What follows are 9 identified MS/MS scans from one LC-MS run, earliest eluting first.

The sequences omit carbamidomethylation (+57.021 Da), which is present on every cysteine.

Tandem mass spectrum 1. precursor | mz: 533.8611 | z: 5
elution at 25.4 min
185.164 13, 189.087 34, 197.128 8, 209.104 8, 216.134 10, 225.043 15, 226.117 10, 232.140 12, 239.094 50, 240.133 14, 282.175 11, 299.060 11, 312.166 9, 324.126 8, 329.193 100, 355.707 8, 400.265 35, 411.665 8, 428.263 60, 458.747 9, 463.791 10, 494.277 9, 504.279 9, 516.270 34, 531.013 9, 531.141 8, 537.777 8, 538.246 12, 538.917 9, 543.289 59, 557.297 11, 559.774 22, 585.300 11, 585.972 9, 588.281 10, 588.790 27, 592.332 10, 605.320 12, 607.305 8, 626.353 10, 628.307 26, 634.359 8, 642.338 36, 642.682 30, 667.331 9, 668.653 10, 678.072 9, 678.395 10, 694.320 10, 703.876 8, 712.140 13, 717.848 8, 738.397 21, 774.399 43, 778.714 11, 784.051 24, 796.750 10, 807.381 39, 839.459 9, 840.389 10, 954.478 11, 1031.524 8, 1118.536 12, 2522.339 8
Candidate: VSEPHRSIFPEMHSDSASKDVPGR (prob. 90%)
Modified residues: none | Bond coverage: 10 of 23 | Organism: Homo sapiens | Precursor neutral mass: 2664.269 Da | Residues the ladder does not order: V1-E3, P4-F9, P10-M12, S16-K19, G23-R24
Ions assigned: y2 232.140, y3-17 312.166, y3 329.193, y4 428.263, y9^2+ 458.747, y15^3+ 538.246, y5 543.289, y11^2+ 559.774, y12^2+ 628.307, y21^3+ 784.051, y10 1031.524, y11 1118.536

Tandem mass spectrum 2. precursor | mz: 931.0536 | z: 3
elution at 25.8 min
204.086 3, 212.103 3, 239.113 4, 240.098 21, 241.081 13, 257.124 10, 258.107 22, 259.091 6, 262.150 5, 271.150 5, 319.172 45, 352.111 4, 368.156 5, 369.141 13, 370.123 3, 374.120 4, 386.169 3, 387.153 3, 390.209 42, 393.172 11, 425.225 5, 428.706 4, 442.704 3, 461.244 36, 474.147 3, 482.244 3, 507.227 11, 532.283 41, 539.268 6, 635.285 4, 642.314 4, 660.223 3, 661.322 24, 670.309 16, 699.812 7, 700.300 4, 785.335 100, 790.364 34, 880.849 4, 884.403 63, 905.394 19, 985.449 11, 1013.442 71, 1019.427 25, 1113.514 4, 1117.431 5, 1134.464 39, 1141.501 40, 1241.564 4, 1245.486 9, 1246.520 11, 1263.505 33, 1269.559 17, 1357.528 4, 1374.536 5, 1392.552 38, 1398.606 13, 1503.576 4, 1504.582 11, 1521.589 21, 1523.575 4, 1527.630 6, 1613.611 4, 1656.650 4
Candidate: RGGPGGGMDVEQQEEEDNDEEAAAGSR selected as M+1 (prob. 90%)
Modified residues: none | Bond coverage: 22 of 26 | Organism: Homo sapiens | Precursor neutral mass: 2790.139 Da (M+1 peak) | Residues the ladder does not order: R1-G3, P4-G5, S26-R27
Ions assigned: GGP internal 212.103, EQ-18 internal 240.098, EE-18 internal 241.081, QQ internal 257.124, EQ internal 258.107, EE internal 259.091, y2 262.150, b3 271.150, y3 319.172, EQQ-18 internal 368.156, QEE-18 internal 369.141, EED internal 374.120, EQQ internal 386.169, QEE internal 387.153, y4 390.209, b9^2+ 393.172, b5 425.225, b10^2+ 442.704, y5 461.244, EDND internal 474.147, b6 482.244, b11^2+ 507.227, y6 532.283, b7 539.268, b13^2+ 635.285, a8 642.314, y7 661.322, b8 670.309, b14^2+ 699.812, b9 785.335, y8 790.364, y16-17^2+ 880.849, b10 884.403, y9 905.394, a11 985.449, b11 1013.442, y10 1019.427, a12 1113.514, y11-17 1117.431, y11 1134.464, b12 1141.501, a13 1241.564, y12-18 1245.486, y12 1263.505, b13 1269.559, y13-18 1374.536, y13 1392.552, b14 1398.606, y14-18 1503.576, y14-18 13C 1504.582, y14 1521.589, b15 1527.630

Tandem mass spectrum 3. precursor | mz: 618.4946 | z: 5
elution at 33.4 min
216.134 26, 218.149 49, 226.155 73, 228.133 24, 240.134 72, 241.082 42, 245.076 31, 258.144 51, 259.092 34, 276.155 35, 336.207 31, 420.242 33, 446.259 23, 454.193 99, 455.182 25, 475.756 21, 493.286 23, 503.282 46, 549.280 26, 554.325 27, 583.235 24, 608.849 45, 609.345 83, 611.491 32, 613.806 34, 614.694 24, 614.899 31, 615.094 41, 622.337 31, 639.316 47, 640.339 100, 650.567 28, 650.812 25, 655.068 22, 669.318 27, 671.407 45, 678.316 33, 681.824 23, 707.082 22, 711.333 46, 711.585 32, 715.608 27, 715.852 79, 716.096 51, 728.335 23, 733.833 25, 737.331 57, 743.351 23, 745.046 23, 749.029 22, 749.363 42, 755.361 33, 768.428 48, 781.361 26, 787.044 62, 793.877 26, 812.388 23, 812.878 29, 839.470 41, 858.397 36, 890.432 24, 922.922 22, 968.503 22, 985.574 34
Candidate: QVEDEKNSFREQLEEEEEAKHNLEK selected as M+1 (prob. 85%); or something else (prob. 15%)
Modified residues: none | Bond coverage: 13 of 24 | Organism: Homo sapiens | Precursor neutral mass: 3087.437 Da (M+1 peak) | Residues the ladder does not order: Q1-V2, E3-K6, S8-E11, Q12-E14, N22-L23, E24-K25
Ions assigned: b2 228.133, EE-18 internal 241.082, ED internal 245.076, y2-18 258.144, EE internal 259.092, y2 276.155, y7^2+ 420.242, b4-18 454.193, b4-17 455.182, y8-18^2+ 475.756, KHNL internal 493.286, y4 503.282, y9^2+ 549.280, b5-18 583.235, y10^2+ 613.806, precursor-18^5+ 614.694, precursor-17^5+ 614.899, y5-18 622.337, y5 640.339, y11-18^2+ 669.318, y11^2+ 678.316, b11^2+ 681.824, b6-18 711.333, y12-18^2+ 733.833, b12-17^2+ 737.331, y18^3+ 749.029, y18^3+ 13C 749.363, y6 768.428, y19^3+ 787.044, b13-17^2+ 793.877, y7 839.470, b14-17^2+ 858.397, b15-17^2+ 922.922, y8 968.503

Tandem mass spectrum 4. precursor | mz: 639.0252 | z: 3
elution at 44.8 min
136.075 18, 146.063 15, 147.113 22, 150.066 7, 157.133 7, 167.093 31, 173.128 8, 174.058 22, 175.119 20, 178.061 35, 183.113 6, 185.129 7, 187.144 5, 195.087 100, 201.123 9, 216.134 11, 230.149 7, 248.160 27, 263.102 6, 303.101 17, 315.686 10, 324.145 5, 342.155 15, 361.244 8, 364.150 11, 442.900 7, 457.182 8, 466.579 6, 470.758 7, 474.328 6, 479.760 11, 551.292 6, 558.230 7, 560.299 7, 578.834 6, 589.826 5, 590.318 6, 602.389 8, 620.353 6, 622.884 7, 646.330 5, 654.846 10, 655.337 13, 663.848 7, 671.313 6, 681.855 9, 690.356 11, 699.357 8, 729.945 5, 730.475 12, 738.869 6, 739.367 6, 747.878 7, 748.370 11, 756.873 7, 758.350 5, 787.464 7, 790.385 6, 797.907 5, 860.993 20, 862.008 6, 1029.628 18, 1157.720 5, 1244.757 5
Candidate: GHFDTLSKGELKQLLTK (prob. 99%)
Modified residues: none | Bond coverage: 13 of 16 | Organism: Homo sapiens | Precursor neutral mass: 1914.054 Da | Residues the ladder does not order: G1-H2, G9-L11
Ions assigned: y1 147.113, a2 167.093, LS-28 internal 173.128, LS-18 internal 183.113, b2 195.087, LS internal 201.123, SK internal 216.134, y2-18 230.149, y2 248.160, FD internal 263.102, b3-18 324.145, b3 342.155, y3 361.244, FDT internal 364.150, b4 457.182, y4 474.328, b5 558.230, y5 602.389, y11^2+ 622.884, b6 671.313, y13^2+ 729.945, y6 730.475, b7 758.350, y14^2+ 787.464, y15^2+ 860.993, y9 1029.628, y10 1157.720, y11 1244.757

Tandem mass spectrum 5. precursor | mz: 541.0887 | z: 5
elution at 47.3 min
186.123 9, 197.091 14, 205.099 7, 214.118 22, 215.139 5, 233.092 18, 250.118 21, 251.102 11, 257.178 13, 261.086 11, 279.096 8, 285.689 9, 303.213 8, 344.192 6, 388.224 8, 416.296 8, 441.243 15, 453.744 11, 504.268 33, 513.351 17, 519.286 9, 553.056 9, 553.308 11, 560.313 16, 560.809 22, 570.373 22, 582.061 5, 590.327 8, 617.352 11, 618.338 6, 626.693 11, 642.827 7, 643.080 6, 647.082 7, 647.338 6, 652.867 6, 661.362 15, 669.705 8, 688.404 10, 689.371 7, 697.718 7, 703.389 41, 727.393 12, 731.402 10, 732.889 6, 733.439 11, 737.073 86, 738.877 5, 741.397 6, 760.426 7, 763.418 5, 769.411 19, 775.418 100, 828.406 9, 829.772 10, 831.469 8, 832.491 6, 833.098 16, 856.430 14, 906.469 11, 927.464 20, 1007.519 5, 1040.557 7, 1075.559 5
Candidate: VNYDTTESKLRREFEVYGPIKR selected as M+1 (prob. 90%)
Modified residues: none | Bond coverage: 11 of 21 | Organism: Homo sapiens | Precursor neutral mass: 2700.407 Da (M+1 peak) | Residues the ladder does not order: V1-N2, S8-V16, K21-R22
Ions assigned: a2 186.123, b2-17 197.091, b2 214.118, YD-28 internal 251.102, y4^2+ 257.178, YD internal 279.096, y5^2+ 285.689, y2 303.213, y3 416.296, y4 513.351, y5 570.373, y15^3+ 626.693, y16^3+ 669.705, y17^3+ 703.389, y6 733.439, y18^3+ 737.073, y19^3+ 775.418, y20^3+ 829.772

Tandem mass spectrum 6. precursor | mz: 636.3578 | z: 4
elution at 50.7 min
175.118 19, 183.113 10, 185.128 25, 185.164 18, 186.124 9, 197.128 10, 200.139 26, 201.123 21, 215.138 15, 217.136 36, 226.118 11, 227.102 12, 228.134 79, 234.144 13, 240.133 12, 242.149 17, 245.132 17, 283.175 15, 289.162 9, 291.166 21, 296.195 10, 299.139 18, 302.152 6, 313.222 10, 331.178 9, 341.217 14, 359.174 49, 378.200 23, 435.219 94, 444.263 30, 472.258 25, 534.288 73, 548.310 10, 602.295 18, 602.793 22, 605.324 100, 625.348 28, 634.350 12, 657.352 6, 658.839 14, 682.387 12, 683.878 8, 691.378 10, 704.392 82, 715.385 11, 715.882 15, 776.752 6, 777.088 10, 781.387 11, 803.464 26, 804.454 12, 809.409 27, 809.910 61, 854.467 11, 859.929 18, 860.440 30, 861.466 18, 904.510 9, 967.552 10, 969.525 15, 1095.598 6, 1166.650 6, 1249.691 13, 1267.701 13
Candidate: GGIMLPEKSQGKVLQATVVAVGSGSK selected as M+1 (prob. 90%)
Modified residues: none | Bond coverage: 12 of 25 | Organism: Homo sapiens | Precursor neutral mass: 2541.402 Da (M+1 peak) | Residues the ladder does not order: G1-I3, P6-A16, S25-K26
Ions assigned: TV-18 internal 183.113, GK internal 186.124, a3 200.139, TV internal 201.123, IM-28 internal 217.136, PE internal 227.102, b3 228.134, y2 234.144, LQ internal 242.149, IM internal 245.132, y3 291.166, GIM internal 302.152, a4 331.178, VLQ internal 341.217, b4 359.174, y4 378.200, y5 435.219, a5 444.263, b5 472.258, y6 534.288, y7 605.324, y8 704.392, y9 803.464, b17-17^2+ 861.466, y10 904.510

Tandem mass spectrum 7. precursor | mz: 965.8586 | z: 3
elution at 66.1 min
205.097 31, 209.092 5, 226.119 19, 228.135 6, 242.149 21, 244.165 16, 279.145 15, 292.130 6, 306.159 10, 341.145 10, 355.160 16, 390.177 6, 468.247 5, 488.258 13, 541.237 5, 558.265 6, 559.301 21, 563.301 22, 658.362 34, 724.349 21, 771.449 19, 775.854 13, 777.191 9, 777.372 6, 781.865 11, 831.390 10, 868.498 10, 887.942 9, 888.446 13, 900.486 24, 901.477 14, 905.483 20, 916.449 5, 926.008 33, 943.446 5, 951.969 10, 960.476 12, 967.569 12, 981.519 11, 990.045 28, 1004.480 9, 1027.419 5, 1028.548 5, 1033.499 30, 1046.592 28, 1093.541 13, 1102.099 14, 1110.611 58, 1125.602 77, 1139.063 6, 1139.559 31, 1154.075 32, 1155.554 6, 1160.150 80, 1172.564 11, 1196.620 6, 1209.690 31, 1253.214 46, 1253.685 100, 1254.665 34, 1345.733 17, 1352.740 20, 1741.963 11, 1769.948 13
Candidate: GFGQSVVQLQGSRVVVGAPQEIVAANQR selected as M+1 (prob. 90%)
Modified residues: none | Bond coverage: 17 of 27 | Organism: Homo sapiens | Precursor neutral mass: 2894.554 Da (M+1 peak) | Residues the ladder does not order: G1-F2, G3-Q4, G11-V15, V16-G17, A25-R28
Ions assigned: b2 205.097, PQ internal 226.119, VQ internal 228.135, QL internal 242.149, PQE internal 355.160, b4 390.177, PQEI internal 468.247, y4 488.258, b6-18 558.265, y5 559.301, y10^2+ 563.301, y6 658.362, y7 771.449, y8 900.486, y18^2+ 926.008, y19-17^2+ 981.519, y19^2+ 990.045, y9 1028.548, y20^2+ 1046.592, y21-17^2+ 1102.099, y21^2+ 1110.611, y10 1125.602, y22^2+ 1160.150, y11 1196.620, y23^2+ 1209.690, y24^2+ 1253.214, y26^2+ 1345.733, y13 1352.740, a18 1741.963, b18 1769.948

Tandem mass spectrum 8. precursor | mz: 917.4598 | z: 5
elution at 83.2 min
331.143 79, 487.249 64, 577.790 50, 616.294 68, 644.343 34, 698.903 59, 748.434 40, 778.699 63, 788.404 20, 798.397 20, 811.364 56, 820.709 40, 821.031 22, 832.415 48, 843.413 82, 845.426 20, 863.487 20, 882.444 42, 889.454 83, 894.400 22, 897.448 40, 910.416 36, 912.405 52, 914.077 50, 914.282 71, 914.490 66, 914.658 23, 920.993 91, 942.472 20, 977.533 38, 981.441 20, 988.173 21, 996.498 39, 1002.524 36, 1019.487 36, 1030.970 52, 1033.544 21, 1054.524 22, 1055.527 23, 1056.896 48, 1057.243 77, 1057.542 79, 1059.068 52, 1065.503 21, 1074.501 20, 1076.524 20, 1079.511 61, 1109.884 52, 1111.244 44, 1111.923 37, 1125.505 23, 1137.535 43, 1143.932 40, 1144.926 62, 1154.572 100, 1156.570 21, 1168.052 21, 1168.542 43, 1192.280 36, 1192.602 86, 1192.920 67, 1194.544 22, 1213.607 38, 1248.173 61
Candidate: (pyro)-QVKDNENVVNEYSSELEKHQLYIDETVNSNIPTNLRVLR (prob. 90%)
Modified residues: cyclisation to pyroglutamate on the N-terminus | Bond coverage: 12 of 38 | Organism: Homo sapiens | Precursor neutral mass: 4582.263 Da | Residues the ladder does not order: Q1-N7, N10-E11, S13-K18, H19-L21, E25-T26, N28-R39
Ions assigned: y12^2+ 698.903, y13^2+ 748.434, b7 811.364, y15^2+ 863.487, b8 910.416, precursor-17^5+ 914.077, precursor-17^5+ 13C 914.282, precursor-17^5+ 13C2 914.490, y16^2+ 920.993, y17^2+ 977.533, y27^3+ 1056.896, y18^2+ 1059.068, y28^3+ 1111.244, b20-18^2+ 1168.542, y30^3+ 1192.280, y21^2+ 1248.173

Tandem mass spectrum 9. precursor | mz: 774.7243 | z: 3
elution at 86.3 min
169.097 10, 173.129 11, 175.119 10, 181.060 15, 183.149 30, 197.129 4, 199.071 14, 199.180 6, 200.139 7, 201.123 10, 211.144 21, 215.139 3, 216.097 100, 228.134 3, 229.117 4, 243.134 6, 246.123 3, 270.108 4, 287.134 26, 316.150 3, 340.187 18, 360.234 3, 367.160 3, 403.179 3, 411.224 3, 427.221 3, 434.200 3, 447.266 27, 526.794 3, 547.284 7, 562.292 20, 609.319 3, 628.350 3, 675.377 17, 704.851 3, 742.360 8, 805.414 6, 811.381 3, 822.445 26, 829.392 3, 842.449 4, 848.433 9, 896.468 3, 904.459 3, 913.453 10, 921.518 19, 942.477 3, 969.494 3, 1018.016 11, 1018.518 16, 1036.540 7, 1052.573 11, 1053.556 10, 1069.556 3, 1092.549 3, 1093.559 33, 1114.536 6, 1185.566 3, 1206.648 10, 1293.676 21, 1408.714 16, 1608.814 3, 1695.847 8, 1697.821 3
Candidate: SQAPLESSLDSLGDVFLDSGRK selected as M+1 (prob. 90%)
Modified residues: none | Bond coverage: 16 of 21 | Organism: Homo sapiens | Precursor neutral mass: 2321.151 Da (M+1 peak) | Residues the ladder does not order: S1-Q2, L5-E6, S8-L9, G20-K22
Ions assigned: AP internal 169.097, SL-28 internal 173.129, PL-28 internal 183.149, b2-17 199.071, SL internal 201.123, PL internal 211.144, LE-28 internal 215.139, b2 216.097, LD internal 229.117, LE internal 243.134, b3-17 270.108, b3 287.134, SLD internal 316.150, PLE internal 340.187, y3 360.234, b4-17 367.160, SSLD internal 403.179, APLE internal 411.224, PLES internal 427.221, y4 447.266, y10^2+ 547.284, y5 562.292, y6 675.377, y13^2+ 704.851, y7-17 805.414, y7 822.445, y16^2+ 848.433, b9 913.453, y8 921.518, y18^2+ 969.494, y19^2+ 1018.016, y9-18 1018.518, y9 1036.540, y10 1093.559, y11 1206.648, y12 1293.676, y13 1408.714, y15 1608.814, y16 1695.847

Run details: Derived from Homo sapiens. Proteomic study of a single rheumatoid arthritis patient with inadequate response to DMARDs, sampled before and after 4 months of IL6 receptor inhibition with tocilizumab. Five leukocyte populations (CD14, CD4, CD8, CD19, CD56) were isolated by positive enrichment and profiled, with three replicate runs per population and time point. The sample: clinical group: rheumatoid arthritis; material: CD14+ monocytes; method: LC-MS/MS Q Exactive. Protein cleavage by trypsin. Fragmentation was carried out by HCD.